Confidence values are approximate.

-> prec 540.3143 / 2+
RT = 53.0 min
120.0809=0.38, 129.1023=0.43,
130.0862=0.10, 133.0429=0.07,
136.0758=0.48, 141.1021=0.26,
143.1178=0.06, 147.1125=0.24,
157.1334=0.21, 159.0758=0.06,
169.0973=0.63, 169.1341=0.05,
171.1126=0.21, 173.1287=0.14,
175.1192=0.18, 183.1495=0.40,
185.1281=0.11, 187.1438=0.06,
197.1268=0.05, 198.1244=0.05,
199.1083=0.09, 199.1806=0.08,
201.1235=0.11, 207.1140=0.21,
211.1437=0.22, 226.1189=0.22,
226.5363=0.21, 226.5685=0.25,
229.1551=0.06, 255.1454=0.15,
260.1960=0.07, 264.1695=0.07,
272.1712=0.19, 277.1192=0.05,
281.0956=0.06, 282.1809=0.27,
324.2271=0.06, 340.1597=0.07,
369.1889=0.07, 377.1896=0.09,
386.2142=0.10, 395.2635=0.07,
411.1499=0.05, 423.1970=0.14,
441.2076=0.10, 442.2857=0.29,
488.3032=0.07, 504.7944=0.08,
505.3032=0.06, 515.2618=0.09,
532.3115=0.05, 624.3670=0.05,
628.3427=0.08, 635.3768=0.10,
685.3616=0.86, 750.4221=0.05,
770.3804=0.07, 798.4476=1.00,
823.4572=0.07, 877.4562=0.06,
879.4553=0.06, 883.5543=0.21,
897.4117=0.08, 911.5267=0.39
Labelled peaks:
y1 +R	175.1192
y2 +P	272.1712
y3 +N	386.2142
y4 +E	515.2618
y5 +I	628.3427
y6 +G	685.3616
y7 +L	798.4476
y8 +I	911.5267
y9++ +P	504.7944
b2 +AP	169.0973
b3 +I	282.1809
b4 +L	395.2635
y2-NH3	255.1454
y3-NH3	369.1889
b3-H2O	264.1695
a2	141.1021
int(LG-CO)	143.1178
int(LG)	171.1126
int(PI-CO)	183.1495
int(PI)	211.1437
int(PIL)	324.2271
Rank 1: APILGIENPR
Assignment confidence: 99%
Modifications: none
Calculated monoisotopic mass: 1078.6135 Da
Explained intensity: 50%
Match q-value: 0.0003
From protein: DUF1015 domain-containing protein (CBS1_01140, A0ABX5QQ01)
Protein positions: 332-341
Observed mass: 1078.614 Da

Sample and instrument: Sample from Fervidobacterium changbaicum. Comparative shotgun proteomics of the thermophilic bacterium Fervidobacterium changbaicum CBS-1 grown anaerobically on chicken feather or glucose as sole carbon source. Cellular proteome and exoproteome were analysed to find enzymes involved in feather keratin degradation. Experimental condition: strain: CBS-1; genome: CP026721. Proteolysis: trypsin. The mass spectrometer was Orbitrap Exploris 480.